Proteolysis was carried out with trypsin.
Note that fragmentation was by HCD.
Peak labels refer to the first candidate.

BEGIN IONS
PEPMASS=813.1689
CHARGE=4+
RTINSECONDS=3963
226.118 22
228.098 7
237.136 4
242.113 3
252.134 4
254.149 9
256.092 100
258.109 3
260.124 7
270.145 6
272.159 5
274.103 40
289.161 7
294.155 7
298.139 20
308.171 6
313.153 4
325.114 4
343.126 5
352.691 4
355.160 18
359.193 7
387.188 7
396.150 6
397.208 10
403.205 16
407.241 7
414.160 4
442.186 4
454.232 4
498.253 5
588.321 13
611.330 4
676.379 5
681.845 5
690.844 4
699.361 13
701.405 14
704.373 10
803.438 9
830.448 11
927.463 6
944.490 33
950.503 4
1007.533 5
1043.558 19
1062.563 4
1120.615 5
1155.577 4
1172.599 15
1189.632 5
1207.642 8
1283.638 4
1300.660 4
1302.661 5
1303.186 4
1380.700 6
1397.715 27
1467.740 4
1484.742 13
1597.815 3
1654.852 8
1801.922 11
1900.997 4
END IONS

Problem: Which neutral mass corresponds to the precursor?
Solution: Computed: 3248.646 Da. Method: (m/z − 1.00728) × 4.

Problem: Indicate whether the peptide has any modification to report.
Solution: Yes, it has carbamidomethylation on K27.

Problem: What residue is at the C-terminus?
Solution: Arginine (R).

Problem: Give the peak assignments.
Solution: 226.118 (int(PQ)); 237.136 (int(HV)); 242.113 (int(SAT-H2O)); 252.134 (int(ATP-H2O)); 254.149 (int(SAI-H2O)); 256.092 (b3-H2O+); 258.109 (int(QE)); 260.124 (int(SAT)); 270.145 (int(ATP)); 272.159 (int(SAI)); 274.103 (b3+); 289.161 (y2+); 294.155 (int(GHV)); 298.139 (int(PAE)); 308.171 (int(LGH)); 313.153 (int(SPQ)); 355.160 (int(PQE)); 359.193 (a4+); 387.188 (b4+); 397.208 (int(PAEV)); 403.205 (y3+); 407.241 (int(VLGH)); 454.232 (int(PQEV)); 588.321 (y4+); 690.844 (y11-NH3++); 699.361 (y11++); 701.405 (y5+); 830.448 (y6+); 927.463 (y7-NH3+); 944.490 (y7+); 1043.558 (y8+); 1172.599 (y9+); 1283.638 (y10-NH3+); 1300.660 (y10+); 1397.715 (y11+); 1484.742 (y12+); 1597.815 (y13+); 1654.852 (y14+); 1801.922 (y15+); 1900.997 (y16+)

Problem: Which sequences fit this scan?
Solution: DSAISATPAEVLGHVFGLSPQEVNELK(+57.02)NNR, 90%

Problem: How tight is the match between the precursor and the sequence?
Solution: Since the calculated m/z is 813.1679, the error works out to +1.2 ppm.

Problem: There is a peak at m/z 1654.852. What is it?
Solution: The peak at m/z 1654.852 is the ion y14+, which here means the last 14 residues (GLSPQEVNELKNNR), charge 1+.

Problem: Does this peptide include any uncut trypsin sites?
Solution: Missed cleavages: none.

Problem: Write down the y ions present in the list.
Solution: y2, y3, y4, y5, y6, y7, y8, y9, y10, y11, y12, y13, y14, y15 and y16.